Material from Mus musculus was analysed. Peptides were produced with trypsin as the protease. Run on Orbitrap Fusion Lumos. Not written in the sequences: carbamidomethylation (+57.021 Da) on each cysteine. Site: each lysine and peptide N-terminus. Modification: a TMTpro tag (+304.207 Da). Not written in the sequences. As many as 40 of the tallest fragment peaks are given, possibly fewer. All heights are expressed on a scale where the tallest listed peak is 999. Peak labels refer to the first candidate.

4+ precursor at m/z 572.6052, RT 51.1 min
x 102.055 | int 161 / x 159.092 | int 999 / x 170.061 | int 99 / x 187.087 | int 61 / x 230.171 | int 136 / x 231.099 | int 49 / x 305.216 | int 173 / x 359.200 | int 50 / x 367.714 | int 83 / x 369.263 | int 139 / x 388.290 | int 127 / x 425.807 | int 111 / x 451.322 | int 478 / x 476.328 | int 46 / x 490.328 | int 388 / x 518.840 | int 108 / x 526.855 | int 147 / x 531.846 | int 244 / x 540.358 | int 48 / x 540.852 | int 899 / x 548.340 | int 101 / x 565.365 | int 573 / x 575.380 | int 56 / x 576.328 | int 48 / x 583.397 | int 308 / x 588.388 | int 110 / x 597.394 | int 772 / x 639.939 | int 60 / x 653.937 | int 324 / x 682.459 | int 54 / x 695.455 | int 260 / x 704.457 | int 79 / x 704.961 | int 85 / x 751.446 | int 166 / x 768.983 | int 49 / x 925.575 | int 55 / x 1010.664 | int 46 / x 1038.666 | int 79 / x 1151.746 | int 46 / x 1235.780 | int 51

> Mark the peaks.
102.055 E immonium
159.092 W immonium
231.099 internal ET
305.216 tag ion
367.714 y3-NH3++
369.263 b1++
425.807 b2++
451.322 y1
490.328 b3++
531.846 b4-H2O++
540.852 b4++
548.340 y2-NH3
565.365 y2
588.388 b5-H2O++
597.394 b5++
653.937 b6++
695.455 b7-H2O++
704.457 b7++
704.961 b7++ isotope
751.446 y3
768.983 b8++

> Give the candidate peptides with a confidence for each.
#1 KIETLLTEWNK, 99%